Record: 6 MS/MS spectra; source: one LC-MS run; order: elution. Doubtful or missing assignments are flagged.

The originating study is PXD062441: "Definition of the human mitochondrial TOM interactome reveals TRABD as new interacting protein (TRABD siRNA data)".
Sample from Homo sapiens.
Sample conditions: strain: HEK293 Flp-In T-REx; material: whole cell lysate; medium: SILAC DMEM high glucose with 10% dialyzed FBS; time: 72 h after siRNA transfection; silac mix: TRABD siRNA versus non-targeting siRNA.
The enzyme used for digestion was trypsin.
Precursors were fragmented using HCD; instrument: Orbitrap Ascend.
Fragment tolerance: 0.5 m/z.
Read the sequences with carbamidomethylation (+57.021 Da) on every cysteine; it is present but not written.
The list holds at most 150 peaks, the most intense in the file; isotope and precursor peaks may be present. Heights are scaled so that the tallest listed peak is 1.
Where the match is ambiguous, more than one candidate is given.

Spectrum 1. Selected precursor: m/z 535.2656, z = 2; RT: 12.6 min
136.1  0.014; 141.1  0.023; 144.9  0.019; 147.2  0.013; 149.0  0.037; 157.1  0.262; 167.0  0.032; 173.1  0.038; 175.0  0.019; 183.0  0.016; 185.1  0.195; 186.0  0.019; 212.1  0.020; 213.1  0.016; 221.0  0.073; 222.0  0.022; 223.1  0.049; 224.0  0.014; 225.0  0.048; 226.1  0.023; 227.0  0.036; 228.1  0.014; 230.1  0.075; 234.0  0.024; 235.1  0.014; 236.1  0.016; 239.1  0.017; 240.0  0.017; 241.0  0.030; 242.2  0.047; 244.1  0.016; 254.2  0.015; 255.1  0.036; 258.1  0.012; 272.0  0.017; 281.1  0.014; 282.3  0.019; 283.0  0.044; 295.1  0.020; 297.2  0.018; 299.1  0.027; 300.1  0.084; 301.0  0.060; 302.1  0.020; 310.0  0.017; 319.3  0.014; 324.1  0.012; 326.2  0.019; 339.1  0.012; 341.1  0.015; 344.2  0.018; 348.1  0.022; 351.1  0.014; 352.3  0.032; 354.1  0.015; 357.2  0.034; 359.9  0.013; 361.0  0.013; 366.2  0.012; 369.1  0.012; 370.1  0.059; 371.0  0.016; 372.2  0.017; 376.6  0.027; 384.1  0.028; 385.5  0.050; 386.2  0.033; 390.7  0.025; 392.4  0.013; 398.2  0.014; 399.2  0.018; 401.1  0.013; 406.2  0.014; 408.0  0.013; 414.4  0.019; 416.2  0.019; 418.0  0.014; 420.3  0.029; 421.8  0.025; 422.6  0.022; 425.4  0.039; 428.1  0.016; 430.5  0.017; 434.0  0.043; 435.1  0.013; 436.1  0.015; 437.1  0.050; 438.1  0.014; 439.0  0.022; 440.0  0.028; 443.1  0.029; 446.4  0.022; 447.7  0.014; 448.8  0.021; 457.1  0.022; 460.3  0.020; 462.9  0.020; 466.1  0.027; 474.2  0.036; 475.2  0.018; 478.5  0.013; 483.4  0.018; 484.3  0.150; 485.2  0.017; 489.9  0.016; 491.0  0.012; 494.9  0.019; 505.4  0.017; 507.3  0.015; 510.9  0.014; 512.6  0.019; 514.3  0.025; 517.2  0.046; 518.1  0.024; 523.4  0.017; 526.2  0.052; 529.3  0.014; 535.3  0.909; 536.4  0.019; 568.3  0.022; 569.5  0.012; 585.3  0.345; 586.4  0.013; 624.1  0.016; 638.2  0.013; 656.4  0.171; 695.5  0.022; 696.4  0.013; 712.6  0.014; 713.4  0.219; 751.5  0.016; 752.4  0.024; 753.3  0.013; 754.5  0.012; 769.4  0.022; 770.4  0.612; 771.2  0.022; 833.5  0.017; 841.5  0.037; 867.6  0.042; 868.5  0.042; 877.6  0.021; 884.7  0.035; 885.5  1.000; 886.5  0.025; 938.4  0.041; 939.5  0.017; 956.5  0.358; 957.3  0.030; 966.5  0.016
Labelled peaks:
242.2 y2 +GR(+10.01)
484.3 y4 +NQ
585.3 y5 +T
656.4 y6 +A
713.4 y7 +G
770.4 y8 +G
885.5 y9 +D
956.5 y10 +A
300.1 b3 +LAD
357.2 b4 +G
752.4 y8-H2O
938.4 y10-H2O
157.1 a2
185.1 y1 or b2
753.3 y8-H2O 13C
771.2 y8 13C
886.5 y9 13C
939.5 y10-H2O 13C
957.3 y10 13C
Top hit: LADGGATNQGR(+10.01)
P(correct): 0.99
Chemical formula: C35[13C]6H70N12[15N]4O17
Taxon: Homo sapiens

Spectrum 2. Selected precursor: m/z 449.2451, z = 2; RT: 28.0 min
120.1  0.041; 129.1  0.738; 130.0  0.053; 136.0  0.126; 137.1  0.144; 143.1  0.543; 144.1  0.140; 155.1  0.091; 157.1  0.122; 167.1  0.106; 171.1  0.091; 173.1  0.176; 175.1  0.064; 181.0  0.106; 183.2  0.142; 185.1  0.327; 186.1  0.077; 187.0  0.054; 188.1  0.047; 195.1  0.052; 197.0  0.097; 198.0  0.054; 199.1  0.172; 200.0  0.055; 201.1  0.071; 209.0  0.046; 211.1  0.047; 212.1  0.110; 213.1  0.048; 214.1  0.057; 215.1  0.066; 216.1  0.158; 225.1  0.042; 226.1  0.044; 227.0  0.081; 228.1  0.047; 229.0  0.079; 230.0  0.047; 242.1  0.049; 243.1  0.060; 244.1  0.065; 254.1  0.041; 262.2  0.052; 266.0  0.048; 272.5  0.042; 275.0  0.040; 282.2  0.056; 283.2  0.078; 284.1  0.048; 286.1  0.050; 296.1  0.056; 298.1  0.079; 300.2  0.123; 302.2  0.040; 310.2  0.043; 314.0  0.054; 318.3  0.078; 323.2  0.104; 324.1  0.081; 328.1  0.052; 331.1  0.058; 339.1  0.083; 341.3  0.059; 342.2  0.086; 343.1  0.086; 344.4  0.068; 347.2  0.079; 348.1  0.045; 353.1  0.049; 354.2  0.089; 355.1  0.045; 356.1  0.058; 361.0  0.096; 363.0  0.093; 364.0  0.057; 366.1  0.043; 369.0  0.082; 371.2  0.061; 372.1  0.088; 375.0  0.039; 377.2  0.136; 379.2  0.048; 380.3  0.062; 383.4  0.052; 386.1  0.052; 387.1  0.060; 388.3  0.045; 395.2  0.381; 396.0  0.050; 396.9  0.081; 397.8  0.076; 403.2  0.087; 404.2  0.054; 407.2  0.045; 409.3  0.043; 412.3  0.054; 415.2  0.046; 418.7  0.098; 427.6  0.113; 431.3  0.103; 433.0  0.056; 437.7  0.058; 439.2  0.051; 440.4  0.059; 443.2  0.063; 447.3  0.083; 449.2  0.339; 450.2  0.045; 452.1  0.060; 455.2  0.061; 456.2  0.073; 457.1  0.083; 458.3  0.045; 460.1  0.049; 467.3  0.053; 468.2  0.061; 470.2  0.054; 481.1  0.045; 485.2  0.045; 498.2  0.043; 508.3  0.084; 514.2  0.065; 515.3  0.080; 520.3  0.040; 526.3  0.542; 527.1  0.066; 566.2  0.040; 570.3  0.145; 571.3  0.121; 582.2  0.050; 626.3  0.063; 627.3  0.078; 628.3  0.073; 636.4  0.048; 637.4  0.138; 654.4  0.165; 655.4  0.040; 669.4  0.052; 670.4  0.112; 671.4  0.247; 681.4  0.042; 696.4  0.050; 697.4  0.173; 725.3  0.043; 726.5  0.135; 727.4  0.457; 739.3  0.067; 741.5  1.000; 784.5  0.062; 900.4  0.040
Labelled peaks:
185.1 y1 +R(+10.01)
298.1 y2 +L
395.2 y3 +P
526.3 y4 +M
654.4 y5 +Q
741.5 y6 +S
157.1 b2 +GV
244.1 b3 +S
372.1 b4 +Q
167.1 y1-H2O
377.2 y3-H2O
637.4 y5-NH3
226.1 b3-H2O
354.2 b4-H2O
485.2 b5-H2O
129.1 a2
216.1 a3
527.1 y4 13C
655.4 y5 13C
Top hit: GVSQMPLR(+10.01)
P(correct): 0.99
Chemical formula: C31[13C]6H66N8[15N]4O11S
Taxon: Homo sapiens

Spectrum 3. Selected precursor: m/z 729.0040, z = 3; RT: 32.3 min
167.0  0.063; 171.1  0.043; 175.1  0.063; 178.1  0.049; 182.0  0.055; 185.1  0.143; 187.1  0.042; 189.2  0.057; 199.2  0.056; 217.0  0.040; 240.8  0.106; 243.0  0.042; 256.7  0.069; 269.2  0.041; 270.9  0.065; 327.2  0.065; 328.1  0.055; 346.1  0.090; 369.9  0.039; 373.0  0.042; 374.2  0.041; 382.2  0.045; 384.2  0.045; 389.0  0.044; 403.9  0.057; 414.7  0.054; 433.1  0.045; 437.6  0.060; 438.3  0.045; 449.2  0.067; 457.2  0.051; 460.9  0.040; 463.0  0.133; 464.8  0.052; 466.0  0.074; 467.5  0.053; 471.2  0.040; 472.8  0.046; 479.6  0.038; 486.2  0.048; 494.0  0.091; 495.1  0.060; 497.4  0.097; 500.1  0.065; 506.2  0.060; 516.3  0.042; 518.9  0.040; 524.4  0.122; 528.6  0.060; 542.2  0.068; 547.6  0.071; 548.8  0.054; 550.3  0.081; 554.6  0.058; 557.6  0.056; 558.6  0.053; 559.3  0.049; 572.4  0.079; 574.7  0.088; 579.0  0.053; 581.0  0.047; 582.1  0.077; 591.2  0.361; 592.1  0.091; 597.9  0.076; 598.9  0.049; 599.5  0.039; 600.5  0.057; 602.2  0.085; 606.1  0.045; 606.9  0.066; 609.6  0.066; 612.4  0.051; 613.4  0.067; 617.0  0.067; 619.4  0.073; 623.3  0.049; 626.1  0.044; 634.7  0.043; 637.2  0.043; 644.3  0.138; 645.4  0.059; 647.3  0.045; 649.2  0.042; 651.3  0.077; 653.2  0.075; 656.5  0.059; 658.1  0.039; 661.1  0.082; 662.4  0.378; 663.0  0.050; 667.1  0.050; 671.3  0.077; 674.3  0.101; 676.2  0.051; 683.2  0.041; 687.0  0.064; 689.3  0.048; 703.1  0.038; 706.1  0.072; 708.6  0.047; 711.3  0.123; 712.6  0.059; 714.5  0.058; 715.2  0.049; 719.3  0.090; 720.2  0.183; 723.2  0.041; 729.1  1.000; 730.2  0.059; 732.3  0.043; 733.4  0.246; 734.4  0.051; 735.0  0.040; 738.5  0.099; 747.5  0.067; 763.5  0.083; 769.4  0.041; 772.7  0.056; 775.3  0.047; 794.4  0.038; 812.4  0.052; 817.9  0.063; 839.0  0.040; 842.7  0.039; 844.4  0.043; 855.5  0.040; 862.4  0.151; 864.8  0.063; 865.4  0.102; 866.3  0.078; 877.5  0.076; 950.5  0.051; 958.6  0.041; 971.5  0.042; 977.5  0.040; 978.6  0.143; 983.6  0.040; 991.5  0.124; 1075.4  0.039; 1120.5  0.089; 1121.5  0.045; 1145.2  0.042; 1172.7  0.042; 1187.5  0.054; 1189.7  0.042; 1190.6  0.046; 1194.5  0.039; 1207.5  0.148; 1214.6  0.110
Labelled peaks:
185.1 y1 +R(+10.01)
463.0 y3 +YD
591.2 y4 +Q
733.4 y6 +AA
862.4 y7 +E
991.5 y8 +E
1120.5 y9 +E
1207.5 y10 +S
689.3 y12++ +GI
623.3 b5
865.4 b9
978.6 b10 +I
1194.5 b12 +SE
597.9 b12++
524.4 b11-H2O++
662.4 y5 or b13++
592.1 y4 13C
1121.5 y9 13C
Top hit: VEK(+8.01)EEAGGGISEEEAAQYDR(+10.01)
P(correct): 0.99
Chemical formula: C77[13C]12H139N19[15N]6O38
Taxon: Homo sapiens

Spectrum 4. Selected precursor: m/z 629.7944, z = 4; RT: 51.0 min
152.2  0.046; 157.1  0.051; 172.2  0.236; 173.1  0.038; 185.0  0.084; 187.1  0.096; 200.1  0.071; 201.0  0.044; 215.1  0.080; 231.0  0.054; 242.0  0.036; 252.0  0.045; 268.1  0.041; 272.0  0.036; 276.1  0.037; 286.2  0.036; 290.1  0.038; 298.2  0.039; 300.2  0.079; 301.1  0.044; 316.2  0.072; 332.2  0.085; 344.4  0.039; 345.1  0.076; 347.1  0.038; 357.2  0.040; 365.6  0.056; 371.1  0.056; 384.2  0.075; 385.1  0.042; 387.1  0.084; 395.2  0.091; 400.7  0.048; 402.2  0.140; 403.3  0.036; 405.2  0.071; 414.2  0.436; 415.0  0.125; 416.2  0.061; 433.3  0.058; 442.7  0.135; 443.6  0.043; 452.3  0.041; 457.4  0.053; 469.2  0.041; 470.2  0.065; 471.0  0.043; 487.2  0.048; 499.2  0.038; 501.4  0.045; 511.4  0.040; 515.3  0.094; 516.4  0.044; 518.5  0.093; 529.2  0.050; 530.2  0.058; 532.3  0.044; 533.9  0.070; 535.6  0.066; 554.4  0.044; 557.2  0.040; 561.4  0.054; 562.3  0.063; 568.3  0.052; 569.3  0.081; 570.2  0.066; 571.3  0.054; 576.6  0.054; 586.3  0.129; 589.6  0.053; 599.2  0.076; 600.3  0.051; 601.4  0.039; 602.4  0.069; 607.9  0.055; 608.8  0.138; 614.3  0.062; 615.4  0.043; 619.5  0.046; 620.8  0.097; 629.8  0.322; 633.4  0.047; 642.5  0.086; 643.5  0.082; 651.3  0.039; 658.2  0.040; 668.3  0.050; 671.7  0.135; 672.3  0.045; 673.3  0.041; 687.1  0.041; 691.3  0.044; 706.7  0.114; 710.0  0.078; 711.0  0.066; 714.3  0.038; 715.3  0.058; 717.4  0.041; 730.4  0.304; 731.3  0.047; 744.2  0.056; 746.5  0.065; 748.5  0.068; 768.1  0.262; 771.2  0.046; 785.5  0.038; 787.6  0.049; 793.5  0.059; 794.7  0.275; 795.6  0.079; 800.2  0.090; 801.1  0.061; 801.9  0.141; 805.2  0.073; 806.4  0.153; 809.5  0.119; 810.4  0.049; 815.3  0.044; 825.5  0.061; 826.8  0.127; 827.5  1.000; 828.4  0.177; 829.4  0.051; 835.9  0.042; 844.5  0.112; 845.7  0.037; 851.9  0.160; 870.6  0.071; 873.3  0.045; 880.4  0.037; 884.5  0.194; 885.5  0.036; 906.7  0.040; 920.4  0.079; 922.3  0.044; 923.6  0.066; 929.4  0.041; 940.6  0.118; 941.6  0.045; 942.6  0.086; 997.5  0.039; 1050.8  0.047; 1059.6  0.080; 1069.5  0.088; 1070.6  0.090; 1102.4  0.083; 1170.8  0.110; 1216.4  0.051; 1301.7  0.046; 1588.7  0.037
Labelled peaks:
185.0 y1 +R(+10.01)
332.2 y2 +F
562.3 y4 +TE
691.3 y5 +E
806.4 y6 +D
942.6 y7 +K(+8.01)
1102.4 y8 +C
1216.4 y9 +N
608.8 y9++
1588.7 y13
794.7 y13++
851.9 y14++ +N
1059.6 y17++ +DYH
706.7 y17+++
768.1 y19+++ +AL
801.9 y20+++ +T
215.1 b2 +LT
286.2 b3 +A
187.1 a2
Top hit: LTALDYHNPAGFNCK(+8.01)DETEFR(+10.01)
P(correct): 0.99
Chemical formula: C97[13C]12H160N24[15N]6O36S
Taxon: Homo sapiens

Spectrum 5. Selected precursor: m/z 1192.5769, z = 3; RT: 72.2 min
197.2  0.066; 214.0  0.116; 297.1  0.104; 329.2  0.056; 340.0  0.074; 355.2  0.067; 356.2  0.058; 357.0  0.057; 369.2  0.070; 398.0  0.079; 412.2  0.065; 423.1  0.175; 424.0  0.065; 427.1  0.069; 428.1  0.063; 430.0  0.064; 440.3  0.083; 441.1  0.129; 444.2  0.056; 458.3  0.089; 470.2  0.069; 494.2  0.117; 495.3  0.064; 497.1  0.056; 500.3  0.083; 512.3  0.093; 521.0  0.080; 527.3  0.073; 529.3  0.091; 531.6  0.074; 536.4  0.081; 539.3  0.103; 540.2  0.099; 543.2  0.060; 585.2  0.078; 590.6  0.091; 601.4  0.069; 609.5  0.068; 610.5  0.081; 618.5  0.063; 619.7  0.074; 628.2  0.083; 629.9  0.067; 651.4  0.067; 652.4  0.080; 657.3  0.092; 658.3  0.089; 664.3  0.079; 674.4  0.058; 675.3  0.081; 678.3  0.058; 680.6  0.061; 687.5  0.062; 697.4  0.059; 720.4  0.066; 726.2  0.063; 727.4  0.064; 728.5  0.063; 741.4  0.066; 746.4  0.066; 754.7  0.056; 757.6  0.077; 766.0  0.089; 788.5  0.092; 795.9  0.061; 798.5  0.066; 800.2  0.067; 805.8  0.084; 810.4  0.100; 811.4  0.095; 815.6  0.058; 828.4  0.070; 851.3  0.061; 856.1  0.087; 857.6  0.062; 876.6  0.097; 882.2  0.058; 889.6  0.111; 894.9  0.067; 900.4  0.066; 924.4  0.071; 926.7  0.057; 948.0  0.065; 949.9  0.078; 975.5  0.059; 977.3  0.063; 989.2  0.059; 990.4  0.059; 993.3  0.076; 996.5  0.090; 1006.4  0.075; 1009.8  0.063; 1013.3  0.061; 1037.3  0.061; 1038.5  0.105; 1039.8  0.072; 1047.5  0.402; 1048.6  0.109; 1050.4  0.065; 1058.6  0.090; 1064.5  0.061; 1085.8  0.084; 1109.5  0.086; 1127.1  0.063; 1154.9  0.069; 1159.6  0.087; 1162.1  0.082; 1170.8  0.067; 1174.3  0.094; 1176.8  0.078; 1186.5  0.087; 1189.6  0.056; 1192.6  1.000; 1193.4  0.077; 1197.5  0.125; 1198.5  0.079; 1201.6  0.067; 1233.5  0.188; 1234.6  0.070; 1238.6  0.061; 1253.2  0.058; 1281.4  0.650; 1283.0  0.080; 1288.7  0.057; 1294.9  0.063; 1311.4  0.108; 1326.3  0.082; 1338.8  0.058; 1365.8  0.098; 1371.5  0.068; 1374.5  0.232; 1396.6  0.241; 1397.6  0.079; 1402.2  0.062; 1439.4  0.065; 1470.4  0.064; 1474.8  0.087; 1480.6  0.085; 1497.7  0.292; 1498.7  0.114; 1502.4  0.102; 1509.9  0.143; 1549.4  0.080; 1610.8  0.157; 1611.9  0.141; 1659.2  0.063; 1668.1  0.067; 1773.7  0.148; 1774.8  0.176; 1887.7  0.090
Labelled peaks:
423.1 y3 +TFR
536.4 y4 +L
651.4 y5 +D
788.5 y6 +H
889.6 y7 +T
1047.5 y9 +GT
1233.5 y10 +W
1396.6 y11 +Y
1497.7 y12 +T
1610.8 y13 +L
1773.7 y14 +Y
1281.4 y21++
1374.5 y22++ +W
1509.9 y25++ +AAE
628.2 b6
828.4 b8 +AE
214.0 a2
329.2 a3
1186.5 prec-H2O+++
424.0 y3 13C
1048.6 y9 13C
1234.6 y10 13C
1397.6 y11 13C
1498.7 y12 13C
1611.9 y13 13C
1774.8 y14 13C
Top hit: QIDTVAAEWPAQTNYLYLTYWGTTHDLTFR isolated at M+1
P(correct): 0.40
Alternatives: QIDTVAAEWPAQTN(+0.98)YLYLTYWGTTHDLTFR [0.35]; QIDTVAAEWPAQ(+0.98)TNYLYLTYWGTTHDLTFR [0.10]
Taxon: Homo sapiens

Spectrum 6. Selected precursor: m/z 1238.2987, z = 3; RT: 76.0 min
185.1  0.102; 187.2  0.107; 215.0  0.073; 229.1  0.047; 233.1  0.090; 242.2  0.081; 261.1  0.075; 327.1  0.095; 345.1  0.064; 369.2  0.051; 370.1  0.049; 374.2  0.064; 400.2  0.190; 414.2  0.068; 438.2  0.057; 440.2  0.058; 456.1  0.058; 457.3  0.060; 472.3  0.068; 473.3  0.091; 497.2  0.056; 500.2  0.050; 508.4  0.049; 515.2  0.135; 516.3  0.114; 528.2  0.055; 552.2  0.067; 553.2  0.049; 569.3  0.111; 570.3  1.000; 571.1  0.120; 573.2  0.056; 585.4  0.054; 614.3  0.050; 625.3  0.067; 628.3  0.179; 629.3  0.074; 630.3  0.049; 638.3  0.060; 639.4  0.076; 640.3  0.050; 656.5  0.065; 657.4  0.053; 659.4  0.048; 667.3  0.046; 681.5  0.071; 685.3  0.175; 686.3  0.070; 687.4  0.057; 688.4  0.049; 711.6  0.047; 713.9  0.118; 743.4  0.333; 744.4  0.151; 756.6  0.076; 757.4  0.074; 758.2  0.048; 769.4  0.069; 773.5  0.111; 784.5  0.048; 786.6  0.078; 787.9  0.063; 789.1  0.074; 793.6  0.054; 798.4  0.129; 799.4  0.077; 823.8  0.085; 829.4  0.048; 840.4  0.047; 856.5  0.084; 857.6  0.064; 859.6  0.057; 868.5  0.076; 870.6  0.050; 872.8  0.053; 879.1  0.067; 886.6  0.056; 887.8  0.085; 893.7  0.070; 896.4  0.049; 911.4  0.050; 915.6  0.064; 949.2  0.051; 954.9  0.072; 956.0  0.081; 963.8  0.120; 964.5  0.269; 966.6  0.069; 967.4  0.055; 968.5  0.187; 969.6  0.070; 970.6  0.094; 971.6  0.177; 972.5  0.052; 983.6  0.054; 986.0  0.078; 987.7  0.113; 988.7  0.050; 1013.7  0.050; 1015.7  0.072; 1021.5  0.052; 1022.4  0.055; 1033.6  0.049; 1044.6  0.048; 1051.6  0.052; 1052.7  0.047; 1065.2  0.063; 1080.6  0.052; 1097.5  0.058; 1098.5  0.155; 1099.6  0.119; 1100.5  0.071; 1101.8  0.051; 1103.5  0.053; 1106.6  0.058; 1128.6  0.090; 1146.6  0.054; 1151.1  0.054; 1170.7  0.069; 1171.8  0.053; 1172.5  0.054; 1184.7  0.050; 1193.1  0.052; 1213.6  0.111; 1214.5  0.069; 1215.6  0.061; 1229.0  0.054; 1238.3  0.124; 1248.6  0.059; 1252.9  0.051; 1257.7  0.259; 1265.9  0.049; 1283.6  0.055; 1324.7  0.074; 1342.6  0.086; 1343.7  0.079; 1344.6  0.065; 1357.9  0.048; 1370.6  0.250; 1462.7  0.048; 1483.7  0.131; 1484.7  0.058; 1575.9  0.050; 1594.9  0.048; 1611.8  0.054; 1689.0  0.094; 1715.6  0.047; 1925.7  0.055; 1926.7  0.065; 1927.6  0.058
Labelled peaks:
185.1 y1 +R(+10.01)
345.1 y2 +C
473.3 y3 +Q
570.3 y4 +P
685.3 y5 +D
798.4 y6 +L
911.4 y7 +L
968.5 y8 +G
1097.5 y9 +E
1257.7 y10 +C
1370.6 y11 +L
1483.7 y12 +L
1611.8 y13 +Q
896.4 b8
1033.6 b9 +H
1146.6 b10 +L
1462.7 b13 +SDN
1575.9 b14 +L
1689.0 b15 +L
966.6 b18++ +GDA
1051.6 b20++ +GL
327.1 y2-H2O
552.2 y4-H2O
667.3 y5-H2O
187.2 a2
1128.6 b10-H2O or y30-H2O+++
571.1 y4 13C
686.3 y5 13C
799.4 y6 13C
969.6 y8 13C
1484.7 y12 13C
Top hit: TLPTLQELHLSDNLLGDAGLQLLCEGLLDPQCR(+10.01)
P(correct): 0.99
Chemical formula: C153[13C]6H264N40[15N]4O53S2
Taxon: Homo sapiens